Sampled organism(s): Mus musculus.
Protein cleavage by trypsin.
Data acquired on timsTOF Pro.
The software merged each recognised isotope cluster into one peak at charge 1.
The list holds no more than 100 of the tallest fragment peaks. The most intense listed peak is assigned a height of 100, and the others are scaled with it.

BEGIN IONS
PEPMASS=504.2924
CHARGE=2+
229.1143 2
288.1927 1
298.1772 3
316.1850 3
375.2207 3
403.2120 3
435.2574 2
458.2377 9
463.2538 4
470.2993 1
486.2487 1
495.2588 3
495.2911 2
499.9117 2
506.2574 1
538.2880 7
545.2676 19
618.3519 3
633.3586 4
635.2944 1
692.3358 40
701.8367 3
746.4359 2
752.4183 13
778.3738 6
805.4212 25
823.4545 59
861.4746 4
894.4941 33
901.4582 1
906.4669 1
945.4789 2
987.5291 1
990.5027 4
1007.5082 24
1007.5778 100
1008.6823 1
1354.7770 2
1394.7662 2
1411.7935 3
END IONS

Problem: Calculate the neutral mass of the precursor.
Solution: 1006.570 Da, where the mass equals 2 times (m/z − 1.00728).

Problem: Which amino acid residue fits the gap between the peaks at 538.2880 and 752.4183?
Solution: For a gap of 214.1303, the match is lysine (K) with hydroxyisobutyrylation, with residue mass 214.1317.

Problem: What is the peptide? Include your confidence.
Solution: LAAK(hib)YLDK
Confidence: 0.90

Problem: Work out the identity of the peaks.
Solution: 1007.58: precursor | 823.45: y6 | 894.49: y7 | 752.42: y5 | 538.29: y4 | 633.36: b5 | 861.47: b7 | 375.22: y3 | 746.44: b6 | 495.29: precursor-H2O++ | 470.30: b4

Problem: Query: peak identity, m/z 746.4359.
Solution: m/z 746.4359 corresponds to b6, i.e. the first 6 residues (LAAKYL), charge 1+.

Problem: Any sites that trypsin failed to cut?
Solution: Zero missed sites.

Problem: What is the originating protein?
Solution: Golgi-associated PDZ and coiled-coil motif-containing protein (Gopc, Q8BH60), residues 206 to 213.